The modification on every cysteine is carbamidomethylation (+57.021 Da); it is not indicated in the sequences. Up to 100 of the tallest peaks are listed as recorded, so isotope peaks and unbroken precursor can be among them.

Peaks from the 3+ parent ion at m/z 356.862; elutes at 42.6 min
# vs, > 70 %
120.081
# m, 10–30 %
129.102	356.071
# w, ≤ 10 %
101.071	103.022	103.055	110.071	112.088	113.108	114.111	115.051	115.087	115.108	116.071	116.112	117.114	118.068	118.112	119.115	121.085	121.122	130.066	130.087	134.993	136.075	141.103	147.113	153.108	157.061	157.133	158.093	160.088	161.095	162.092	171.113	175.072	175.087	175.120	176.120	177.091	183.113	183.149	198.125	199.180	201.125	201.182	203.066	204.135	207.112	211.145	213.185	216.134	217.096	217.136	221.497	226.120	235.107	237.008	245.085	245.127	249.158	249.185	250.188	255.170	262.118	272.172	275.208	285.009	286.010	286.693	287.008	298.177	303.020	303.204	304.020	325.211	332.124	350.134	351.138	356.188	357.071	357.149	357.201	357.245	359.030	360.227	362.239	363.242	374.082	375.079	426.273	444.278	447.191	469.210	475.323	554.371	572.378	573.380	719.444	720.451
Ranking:
* FSDFPLSKK (0.99)
Modifications: none | Observed mass: 1067.564 Da | Stretches of unproven order: F1-S2
Peak labels: y1 (147.113), y2 (275.208), y3 (362.239), y4 (475.323), y5 (572.378), y5^2 (286.693), y6 (719.444), y6^2 (360.227), b2 (235.107), b3 (350.134), y1-18 (129.102), y1-17 (130.087), y5-18 (554.371), b2-18 (217.096), b3-18 (332.124), a2 (207.112), int SD-28 (175.072), int LS-18 (183.113), int PL-28 (183.149), int SK-18 (198.125), int LS (201.125), int SD (203.066), int PL (211.145), int SK (216.134), int FP (245.127), int PLS (298.177), int PLSK (426.273), immonium F (120.081), immonium F 13C (121.085), int SK 13C (217.136), b3 13C (351.138), y3 13C (363.242), y5 13C (573.380), y6 13C (720.451)

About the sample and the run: Biological source: Homo sapiens. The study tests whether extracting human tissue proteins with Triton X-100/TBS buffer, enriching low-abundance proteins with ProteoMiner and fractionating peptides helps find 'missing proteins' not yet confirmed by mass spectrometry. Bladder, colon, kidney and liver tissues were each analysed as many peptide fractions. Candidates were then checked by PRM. Recorded for this sample: material: colon tissue; method: LC-MS/MS, Q Exactive HF. Digest: trypsin. MS2 fragmentation method: HCD.